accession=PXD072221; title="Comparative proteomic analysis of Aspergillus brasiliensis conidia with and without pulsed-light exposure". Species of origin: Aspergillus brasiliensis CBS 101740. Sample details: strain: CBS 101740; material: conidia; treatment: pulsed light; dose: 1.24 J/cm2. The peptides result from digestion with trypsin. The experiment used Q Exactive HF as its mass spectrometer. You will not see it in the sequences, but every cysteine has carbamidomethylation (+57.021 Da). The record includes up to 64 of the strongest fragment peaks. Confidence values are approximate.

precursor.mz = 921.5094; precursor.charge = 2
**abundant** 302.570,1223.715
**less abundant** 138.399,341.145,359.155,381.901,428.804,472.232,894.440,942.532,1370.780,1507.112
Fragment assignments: 942.53 -> y9 | 1223.72 -> y12 +PIA | 1370.78 -> y13 +F | 359.16 -> b3 +ETQ | 472.23 -> b4 +L | 341.15 -> b3-18
First choice: ETQLFPIAGLVAAELNR [good, 90%]
Modified residues: none; Monoisotopic mass: 1841.0047 Da; Precursor error: -0.2 ppm; Matched intensity: 67%; Bond coverage: 4 of 16; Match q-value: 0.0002; Protein: aspartyl aminopeptidase (ASPBRDRAFT_116002, A0A1L9UVG8); Position in protein: 178-194; Taxon: Aspergillus brasiliensis; Precursor neutral mass: 1841.004 Da; Stretches of unproven order: E1-Q3, P6-A8, G9-R17